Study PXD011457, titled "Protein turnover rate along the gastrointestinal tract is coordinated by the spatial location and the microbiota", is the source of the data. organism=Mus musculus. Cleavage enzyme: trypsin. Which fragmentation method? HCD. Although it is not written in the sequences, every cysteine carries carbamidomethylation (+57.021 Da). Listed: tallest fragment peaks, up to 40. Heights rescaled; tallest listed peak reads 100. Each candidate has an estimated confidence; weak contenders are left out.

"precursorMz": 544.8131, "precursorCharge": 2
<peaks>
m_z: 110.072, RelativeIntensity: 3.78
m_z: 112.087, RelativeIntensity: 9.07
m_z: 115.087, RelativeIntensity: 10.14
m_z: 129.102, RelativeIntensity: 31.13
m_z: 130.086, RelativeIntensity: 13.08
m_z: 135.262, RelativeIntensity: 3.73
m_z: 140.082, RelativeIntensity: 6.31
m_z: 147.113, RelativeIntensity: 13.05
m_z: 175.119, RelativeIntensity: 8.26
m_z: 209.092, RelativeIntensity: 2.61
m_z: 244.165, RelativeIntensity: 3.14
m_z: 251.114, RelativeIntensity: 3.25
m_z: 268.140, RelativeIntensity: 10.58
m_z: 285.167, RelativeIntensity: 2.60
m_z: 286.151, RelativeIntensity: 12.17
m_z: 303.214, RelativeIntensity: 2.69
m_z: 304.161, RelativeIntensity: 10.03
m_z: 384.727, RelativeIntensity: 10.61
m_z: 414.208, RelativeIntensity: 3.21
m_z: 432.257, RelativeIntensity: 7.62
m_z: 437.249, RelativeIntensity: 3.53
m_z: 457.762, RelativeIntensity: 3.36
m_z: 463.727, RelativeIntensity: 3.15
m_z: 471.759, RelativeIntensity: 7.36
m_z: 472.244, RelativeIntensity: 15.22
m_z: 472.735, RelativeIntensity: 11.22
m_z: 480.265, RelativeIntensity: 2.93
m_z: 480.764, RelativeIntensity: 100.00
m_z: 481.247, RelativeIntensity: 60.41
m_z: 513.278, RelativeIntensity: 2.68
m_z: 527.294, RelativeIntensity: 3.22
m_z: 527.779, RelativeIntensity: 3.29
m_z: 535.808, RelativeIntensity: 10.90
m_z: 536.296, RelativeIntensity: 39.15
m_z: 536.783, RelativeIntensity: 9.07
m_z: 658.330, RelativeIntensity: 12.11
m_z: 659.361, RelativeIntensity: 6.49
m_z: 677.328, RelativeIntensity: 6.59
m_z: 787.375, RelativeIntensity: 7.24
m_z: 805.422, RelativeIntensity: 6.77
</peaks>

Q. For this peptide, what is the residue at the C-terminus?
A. The residue is lysine (K).

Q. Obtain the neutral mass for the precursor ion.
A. The neutral mass is 1087.612 Da, from (m/z − 1.00728) × 2.

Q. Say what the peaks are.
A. y1 +K at 147.11, b2 +(ac)-SR at 286.15, b3 +Q at 414.21, b4 +V at 513.28, b6++ +VR at 384.73, b8++ +SS at 471.76, y1-H2O at 129.10, y1-NH3 at 130.09, b2-H2O at 268.14, prec-H2O++ at 535.81, prec-NH3++ at 536.30, imm. R-NH3 at 112.09

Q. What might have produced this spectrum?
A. (ac)-SRQVVRSSK
Est. probability: 0.99
Another precursor seems to contribute: QRMLEERK/2 at m/z 545.30, with b2 at 285.17, y2 at 303.21, y3 at 432.26, b5 at 658.33, b6 at 787.38, y6 at 805.42